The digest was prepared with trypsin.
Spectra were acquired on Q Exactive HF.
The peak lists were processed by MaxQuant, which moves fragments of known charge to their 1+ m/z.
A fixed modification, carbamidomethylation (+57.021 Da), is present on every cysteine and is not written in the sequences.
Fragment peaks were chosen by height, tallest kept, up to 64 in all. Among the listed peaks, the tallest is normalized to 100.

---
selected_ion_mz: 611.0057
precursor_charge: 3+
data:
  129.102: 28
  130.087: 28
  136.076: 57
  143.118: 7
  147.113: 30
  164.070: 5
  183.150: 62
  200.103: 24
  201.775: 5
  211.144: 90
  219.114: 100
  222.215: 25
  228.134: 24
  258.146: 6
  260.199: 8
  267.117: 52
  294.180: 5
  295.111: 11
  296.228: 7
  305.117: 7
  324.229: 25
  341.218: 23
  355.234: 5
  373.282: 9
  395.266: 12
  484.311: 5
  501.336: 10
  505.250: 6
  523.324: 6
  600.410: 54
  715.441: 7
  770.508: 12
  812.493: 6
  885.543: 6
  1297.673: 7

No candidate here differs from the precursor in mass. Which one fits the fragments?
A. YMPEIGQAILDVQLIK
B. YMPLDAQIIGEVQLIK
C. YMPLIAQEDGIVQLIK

C.

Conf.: 99%
Assignments:
- y1, 147.113
- y2, 260.199
- y3, 373.282
- y4, 501.336
- y5, 600.410
- y7, 770.508
- y8, 885.543
- b2, 295.111
- b4, 505.250
- y1-H2O, 129.102
- y1-NH3, 130.087
- y4-NH3, 484.311
- a2, 267.117
- int PLI, 324.229
- int IVQ, 341.218
- int QLI, 355.234
- int PLIA, 395.266
- int PLIAQ, 523.324
- Imm-Y, 136.076